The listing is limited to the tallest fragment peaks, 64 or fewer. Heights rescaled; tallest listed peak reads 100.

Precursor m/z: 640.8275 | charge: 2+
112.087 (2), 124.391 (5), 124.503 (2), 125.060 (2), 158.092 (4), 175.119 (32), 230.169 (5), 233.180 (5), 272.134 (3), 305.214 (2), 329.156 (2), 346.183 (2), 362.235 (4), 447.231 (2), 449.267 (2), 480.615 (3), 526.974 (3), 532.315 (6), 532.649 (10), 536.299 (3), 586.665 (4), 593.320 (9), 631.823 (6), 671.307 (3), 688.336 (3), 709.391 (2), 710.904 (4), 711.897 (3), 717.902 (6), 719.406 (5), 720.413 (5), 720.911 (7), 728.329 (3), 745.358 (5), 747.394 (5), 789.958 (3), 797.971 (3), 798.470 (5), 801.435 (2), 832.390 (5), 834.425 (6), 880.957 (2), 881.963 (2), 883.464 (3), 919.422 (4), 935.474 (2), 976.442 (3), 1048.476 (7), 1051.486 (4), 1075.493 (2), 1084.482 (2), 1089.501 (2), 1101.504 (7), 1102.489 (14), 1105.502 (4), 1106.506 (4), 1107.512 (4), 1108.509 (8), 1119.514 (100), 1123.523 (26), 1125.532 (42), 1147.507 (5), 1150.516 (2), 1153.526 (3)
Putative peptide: [+304.2071]-GSSGPGSTGNR (0.99)
Elemental formula: C44[13C]7H86N16[15N]2O20 | Theoretical neutral mass: 1279.6441 Da | Precursor mass error: -2.9 ppm | Bond coverage: 8 of 10 | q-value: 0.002 | Protein: Fibrinogen alpha chain (FGA, P02671) | Taxon: Homo sapiens | Measured neutral mass: 1279.640 Da | Peptide ends: one end was not made by the enzyme | Residues whose order the peaks leave open: P5-G6, G9-N10
Fragment annotation: 175.119 = y1; 346.183 = y3; 447.231 = y4; 688.336 = y7; 745.358 = y8; 832.390 = y9; 919.422 = y10; 362.235 = b1; 449.267 = b2; 536.299 = b3; 593.320 = b4; 747.394 = b6; 834.425 = b7; 935.474 = b8; 158.092 = y1-NH3; 272.134 = y2-NH3; 329.156 = y3-NH3; 671.307 = y7-NH3; 728.329 = y8-NH3; 631.823 = precursor-H2O(2+); 112.087 = Imm-R-NH3; 305.214 = intact tag

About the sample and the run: Material from Homo sapiens was analysed. Protein cleavage by trypsin. Acquisition: HCD on Orbitrap Exploris 480.